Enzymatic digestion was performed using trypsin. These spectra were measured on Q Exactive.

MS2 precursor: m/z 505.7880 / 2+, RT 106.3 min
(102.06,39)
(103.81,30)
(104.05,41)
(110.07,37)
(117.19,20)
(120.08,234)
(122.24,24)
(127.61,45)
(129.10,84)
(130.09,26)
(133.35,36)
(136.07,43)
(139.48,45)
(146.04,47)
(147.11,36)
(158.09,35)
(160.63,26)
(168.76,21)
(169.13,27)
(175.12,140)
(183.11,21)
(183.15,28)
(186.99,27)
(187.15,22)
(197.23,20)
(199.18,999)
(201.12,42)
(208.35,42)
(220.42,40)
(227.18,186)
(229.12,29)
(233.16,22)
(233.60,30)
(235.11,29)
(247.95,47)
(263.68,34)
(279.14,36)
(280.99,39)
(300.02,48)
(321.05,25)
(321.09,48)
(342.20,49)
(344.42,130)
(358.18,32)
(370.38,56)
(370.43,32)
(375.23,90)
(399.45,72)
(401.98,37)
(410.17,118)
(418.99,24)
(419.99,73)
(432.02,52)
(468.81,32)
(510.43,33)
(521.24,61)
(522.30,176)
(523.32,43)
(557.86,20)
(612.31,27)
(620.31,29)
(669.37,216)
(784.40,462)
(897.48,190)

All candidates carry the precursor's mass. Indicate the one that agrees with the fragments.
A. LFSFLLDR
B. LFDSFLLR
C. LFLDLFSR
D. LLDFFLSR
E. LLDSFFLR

Answer: D
b and y ions that find a matching peak: 2 for A, 2 for B, 3 for C, 8 for D and 6 for E.

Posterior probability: 99%
Identified fragments:
y1 175.12
y3 375.23
y4 522.30
y5 669.37
y6 784.40
y7 897.48
b2 227.18
b3 342.20
y1-NH3 158.09
a2 199.18
internal LS-H2O 183.11
internal LS 201.12
internal LD 229.12
internal DFF 410.17
imm F 120.08